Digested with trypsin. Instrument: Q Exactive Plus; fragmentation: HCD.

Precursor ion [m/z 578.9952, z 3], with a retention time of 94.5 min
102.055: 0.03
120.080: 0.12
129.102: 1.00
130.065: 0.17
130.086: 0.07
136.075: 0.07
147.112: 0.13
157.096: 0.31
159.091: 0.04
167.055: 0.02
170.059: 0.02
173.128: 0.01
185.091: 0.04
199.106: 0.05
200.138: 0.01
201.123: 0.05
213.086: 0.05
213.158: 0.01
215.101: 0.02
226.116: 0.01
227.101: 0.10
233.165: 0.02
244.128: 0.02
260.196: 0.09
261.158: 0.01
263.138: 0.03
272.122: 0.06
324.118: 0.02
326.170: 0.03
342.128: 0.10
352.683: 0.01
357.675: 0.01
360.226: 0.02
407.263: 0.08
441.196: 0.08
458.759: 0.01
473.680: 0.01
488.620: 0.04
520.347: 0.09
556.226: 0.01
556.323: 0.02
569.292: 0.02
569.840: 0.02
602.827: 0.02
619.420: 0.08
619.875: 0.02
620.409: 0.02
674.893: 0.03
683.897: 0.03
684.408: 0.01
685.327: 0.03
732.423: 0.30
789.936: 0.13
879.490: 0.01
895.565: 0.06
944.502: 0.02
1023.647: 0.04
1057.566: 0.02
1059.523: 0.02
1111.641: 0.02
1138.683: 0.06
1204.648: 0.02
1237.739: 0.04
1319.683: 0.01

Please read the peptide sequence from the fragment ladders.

For the precursor at m/z 578.9952 in charge state 3+, the neutral mass is 1733.964 Da.

The y series is read from the C-terminus and starts from water plus a proton (19.018):
y1 147.112: +128.094 = K
y2 260.196: +113.084 = L/I
y3 407.263: +147.067 = F
y4 520.347: +113.084 = L/I
y5 619.420: +99.073 = V
y7 895.565: +276.145 = tentatively L/I + Y, order unknown
y8 1023.647: +128.082 = K
y9 1138.683: +115.036 = D
y10 1237.739: +99.056 = V
From: last y ion; to: whole peptide (MH+); difference: 497.23 = residues left unassigned

The b ladder begins at 1.007 (a proton) and is read from the N-terminus:
b 157.096: +156.089 = tentatively R, or G + V, order unknown
b 272.122: +115.026 = D

The complement of y 1237.739 lies 226.12 from b 272.122: residues left unassigned

Together the steps give <156.089>D<226.12>VDK<276.145>VLFLK, with each open stretch written as its mass. Any L could be I.

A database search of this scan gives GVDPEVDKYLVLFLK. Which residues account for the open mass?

GV weighs 156.090, for the gap of 156.089.
PE weighs 226.095, for the gap of 226.12.
YL weighs 276.147, for the gap of 276.145.
Calculated mass 1733.960 Da; observed 1733.964 Da.

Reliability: 0.99
Peak labels: 102.055: Imm-E, 120.080: Imm-F, 129.102: a2, 130.086: y1-NH3, 136.075: Imm-Y, 147.112: y1, 157.096: b2, 185.091: int. DP-CO, 199.106: int. PE-CO, 213.086: int. DP, 213.158: int. LV, 215.101: int. VD, 227.101: int. PE, 233.165: int. LF-CO, 244.128: a3, 260.196: y2, 261.158: int. LF, 272.122: b3, 324.118: int. DPE-H2O, 326.170: int. PEV, 342.128: int. DPE, 360.226: int. VLF, 407.263: y3, 441.196: int. VDPE, 488.620: y12+++, 520.347: y4, 569.292: int. PEVDK, 569.840: y9++, 619.420: y5, 674.893: y11-H2O++, 683.897: y11++, 732.423: y12++, 789.936: y13++, 895.565: y7, 1023.647: y8, 1138.683: y9, 1237.739: y10